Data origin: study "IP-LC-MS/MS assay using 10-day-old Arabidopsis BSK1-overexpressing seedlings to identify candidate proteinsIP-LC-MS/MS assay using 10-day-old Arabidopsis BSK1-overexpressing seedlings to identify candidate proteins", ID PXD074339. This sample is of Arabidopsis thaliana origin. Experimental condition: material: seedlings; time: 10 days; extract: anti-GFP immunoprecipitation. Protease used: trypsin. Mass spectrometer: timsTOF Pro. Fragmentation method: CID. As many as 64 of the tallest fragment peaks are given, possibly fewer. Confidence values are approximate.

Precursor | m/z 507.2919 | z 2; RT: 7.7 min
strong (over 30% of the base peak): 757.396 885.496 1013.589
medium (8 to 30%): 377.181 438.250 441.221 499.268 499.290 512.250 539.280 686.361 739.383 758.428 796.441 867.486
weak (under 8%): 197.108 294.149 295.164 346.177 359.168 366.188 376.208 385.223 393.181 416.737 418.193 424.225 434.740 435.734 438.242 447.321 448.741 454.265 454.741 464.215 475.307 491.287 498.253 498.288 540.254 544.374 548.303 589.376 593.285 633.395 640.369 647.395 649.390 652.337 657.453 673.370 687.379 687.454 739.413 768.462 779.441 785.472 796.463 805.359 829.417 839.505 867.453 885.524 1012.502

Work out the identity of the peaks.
[(438.242, "y4"), (539.280, "y5"), (686.361, "y6"), (757.396, "y7"), (885.496, "y8"), (475.307, "b4"), (796.441, "b7"), (867.486, "b8"), (739.383, "y7-H2O"), (434.740, "y8-NH3^2"), (498.288, "precursor-H2O^2"), (1013.589, "precursor"), (393.181, "internal TGYA")]

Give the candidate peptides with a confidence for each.
* KKAFTGYAK 0.99